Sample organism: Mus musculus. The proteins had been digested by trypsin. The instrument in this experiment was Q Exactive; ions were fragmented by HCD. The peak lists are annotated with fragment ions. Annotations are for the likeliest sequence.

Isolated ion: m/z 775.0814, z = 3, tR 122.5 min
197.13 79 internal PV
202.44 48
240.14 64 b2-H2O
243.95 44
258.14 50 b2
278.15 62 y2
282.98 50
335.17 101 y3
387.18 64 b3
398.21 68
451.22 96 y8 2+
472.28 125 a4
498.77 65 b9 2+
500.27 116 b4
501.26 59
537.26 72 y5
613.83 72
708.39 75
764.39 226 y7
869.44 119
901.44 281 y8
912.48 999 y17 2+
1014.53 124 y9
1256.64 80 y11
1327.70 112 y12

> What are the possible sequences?
KEEIPVSNVAELLHQVAMGMK
Estimated confidence: almost certain

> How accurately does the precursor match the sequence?
Computed m/z 775.0765, giving +6.4 ppm error.

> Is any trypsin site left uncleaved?
Yes, 1: after K1.